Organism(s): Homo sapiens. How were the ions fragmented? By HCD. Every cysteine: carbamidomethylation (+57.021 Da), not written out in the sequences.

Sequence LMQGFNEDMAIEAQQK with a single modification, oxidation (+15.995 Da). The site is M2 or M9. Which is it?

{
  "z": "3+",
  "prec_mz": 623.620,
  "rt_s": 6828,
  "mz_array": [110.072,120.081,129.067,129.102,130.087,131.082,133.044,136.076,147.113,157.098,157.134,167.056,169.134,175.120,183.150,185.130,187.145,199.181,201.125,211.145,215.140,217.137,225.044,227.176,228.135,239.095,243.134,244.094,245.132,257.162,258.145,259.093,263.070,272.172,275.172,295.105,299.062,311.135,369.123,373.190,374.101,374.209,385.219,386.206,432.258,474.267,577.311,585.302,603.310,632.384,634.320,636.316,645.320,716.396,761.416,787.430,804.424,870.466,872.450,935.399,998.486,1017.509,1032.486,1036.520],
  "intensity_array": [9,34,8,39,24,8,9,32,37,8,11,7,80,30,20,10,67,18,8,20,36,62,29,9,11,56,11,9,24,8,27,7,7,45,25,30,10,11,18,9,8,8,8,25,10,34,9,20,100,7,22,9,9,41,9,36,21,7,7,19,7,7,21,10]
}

The peptide is LMQGFNEDM[+15.9949]AIEAQQK; the site is M9. On the basis of b2 at 245.132, b3 at 373.190 and b8 at 935.399, the site that fits is M9, not M2.

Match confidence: 0.90
Annotated peaks:
147.113 y1
275.172 y2
474.267 y4
603.310 y5
716.396 y6
787.430 y7
245.132 b2
373.190 b3
935.399 b8
129.102 y1-H2O
130.087 y1-NH3
257.162 y2-H2O
258.145 y2-NH3
386.206 y3-NH3
585.302 y5-H2O
385.219 y7-H2O++
870.466 y8-CH4SO
217.137 a2
120.081 imm F